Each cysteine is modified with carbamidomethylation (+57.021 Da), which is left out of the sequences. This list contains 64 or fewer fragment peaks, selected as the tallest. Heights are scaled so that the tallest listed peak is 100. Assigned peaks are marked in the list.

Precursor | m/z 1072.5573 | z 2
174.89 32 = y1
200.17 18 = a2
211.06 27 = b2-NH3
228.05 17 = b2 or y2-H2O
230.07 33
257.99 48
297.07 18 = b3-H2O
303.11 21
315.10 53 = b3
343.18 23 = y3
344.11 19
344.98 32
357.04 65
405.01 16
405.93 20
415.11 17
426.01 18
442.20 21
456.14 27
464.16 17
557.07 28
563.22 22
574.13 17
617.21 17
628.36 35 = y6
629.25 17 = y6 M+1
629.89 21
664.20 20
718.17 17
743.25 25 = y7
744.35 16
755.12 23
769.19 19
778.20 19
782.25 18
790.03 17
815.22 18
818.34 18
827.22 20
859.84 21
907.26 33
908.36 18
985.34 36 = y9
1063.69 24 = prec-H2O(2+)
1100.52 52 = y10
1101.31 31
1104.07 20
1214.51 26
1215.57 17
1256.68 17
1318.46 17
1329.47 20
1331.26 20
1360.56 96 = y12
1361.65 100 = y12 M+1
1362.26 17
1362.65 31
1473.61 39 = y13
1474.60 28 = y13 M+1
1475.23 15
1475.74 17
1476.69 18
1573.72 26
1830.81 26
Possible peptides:
* QVSPCVIFIDEIDTLAPAR | almost certain
Formula: C95H154N24O30S
Precursor error: +0.8 ppm
From protein: Vesicle-fusing ATPase (Tery_2337, Q112L7)
Location: 465-483
Observed mass: 2143.100 Da
Order taken from the database: Q1-S3, P4-V6, F8-I9, E11-I12, T14-A16, P17-A18

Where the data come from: Sample species: Trichodesmium erythraeum IMS101. Sample conditions: strain: IMS101. Digestion protease: trypsin. Instrument = Orbitrap Fusion. MS2 resolution: low (0.5 m/z tolerance).